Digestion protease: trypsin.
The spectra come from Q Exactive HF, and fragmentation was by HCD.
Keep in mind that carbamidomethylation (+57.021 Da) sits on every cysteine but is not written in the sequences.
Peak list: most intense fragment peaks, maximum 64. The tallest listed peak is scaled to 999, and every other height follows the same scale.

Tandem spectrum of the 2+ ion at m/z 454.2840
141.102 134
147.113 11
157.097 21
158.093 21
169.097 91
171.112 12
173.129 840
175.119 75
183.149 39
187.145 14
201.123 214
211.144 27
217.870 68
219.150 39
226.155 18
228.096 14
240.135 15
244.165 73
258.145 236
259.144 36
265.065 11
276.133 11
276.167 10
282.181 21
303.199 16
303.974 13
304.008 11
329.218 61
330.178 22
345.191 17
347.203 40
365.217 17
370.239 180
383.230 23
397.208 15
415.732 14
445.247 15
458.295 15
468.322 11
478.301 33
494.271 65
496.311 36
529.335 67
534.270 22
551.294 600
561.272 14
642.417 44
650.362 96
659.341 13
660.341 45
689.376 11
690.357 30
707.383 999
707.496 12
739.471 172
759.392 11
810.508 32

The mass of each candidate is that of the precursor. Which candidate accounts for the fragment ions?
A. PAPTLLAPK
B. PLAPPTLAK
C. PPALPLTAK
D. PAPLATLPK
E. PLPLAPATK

Choice D (PAPLATLPK). Ion matches (b and y): 7 for A, 5 for B, 4 for C, 9 for D and 3 for E.

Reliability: 99%
Peaks accounted for: {"a2": 141.102, "y1": 147.113, "b2": 169.097, "y2-H2O": 226.155, "y2": 244.165, "y7 2+": 370.239, "y4": 458.295, "y5": 529.335, "y6": 642.417, "y7": 739.471, "y8": 810.508}